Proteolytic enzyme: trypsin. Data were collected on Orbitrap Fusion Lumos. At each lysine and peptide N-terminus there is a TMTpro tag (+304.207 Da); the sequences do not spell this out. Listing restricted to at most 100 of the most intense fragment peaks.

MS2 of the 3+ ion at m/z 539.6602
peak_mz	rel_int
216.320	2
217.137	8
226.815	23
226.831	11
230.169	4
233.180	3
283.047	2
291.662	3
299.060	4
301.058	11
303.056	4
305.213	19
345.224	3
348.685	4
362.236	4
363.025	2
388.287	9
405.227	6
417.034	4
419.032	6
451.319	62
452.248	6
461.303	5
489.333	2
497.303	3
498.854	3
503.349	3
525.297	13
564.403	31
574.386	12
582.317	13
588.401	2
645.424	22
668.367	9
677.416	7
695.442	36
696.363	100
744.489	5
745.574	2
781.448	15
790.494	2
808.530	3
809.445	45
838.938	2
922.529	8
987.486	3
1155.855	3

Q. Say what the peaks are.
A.
451.319,y1 +K
564.403,y2 +I
695.442,y3 +M
808.530,y4 +I
461.303,y5++ +L
362.236,b1 +G
525.297,b2 +Y
582.317,b3 +G
696.363,b4 +N
809.445,b5 +L
922.529,b6 +I
497.303,a2
668.367,a4
781.448,a5
305.213,intact tag

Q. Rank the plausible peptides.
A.
1) GYGNLIMIK (prob. 99%)

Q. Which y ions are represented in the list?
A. y1, y2, y3, y4 and y5.

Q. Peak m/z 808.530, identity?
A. The peak at m/z 808.530 comes from y4, that is, the last 4 residues (IMIK), charge 1+.

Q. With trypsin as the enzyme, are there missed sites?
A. Missed cleavages: none.

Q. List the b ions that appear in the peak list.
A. b1, b2, b3, b4, b5 and b6.